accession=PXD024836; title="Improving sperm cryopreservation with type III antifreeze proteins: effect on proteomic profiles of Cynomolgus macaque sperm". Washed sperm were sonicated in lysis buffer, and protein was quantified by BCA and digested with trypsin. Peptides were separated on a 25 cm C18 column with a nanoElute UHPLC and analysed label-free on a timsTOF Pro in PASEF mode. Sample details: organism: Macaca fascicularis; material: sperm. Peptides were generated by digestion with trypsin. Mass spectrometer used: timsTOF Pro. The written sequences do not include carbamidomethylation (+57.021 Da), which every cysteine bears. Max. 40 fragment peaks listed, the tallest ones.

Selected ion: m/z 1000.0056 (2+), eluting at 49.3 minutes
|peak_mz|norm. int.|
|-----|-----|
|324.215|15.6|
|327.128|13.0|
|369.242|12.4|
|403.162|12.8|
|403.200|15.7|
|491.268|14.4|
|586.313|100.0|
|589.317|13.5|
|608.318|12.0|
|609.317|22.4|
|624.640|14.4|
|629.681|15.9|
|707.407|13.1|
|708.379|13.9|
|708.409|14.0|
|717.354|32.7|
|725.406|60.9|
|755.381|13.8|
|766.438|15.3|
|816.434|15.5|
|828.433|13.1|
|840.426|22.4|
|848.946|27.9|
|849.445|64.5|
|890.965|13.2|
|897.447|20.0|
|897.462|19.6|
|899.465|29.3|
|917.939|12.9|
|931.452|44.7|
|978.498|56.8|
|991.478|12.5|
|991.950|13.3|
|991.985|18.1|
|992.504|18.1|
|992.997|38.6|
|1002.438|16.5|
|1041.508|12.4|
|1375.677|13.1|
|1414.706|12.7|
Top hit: SNTPILVDGK(carb)DVMPEVNK (confidence 0.40); another sequence or form (confidence 0.60)
Identified fragments: 586.313 = y5, 725.406 = b7, 931.452 = y8, 717.354 = y6, 899.465 = y16²⁺, 848.946 = y15²⁺, 609.317 = b6-NH3, 840.426 = y15-NH3²⁺, 897.462 = b9, 991.985 = prec-NH3²⁺+i, 816.434 = y7, 708.379 = b7-NH3, 890.965 = y16-NH3²⁺, 707.407 = b7-H2O, 917.939 = b17-H2O²⁺, 991.478 = prec-NH3²⁺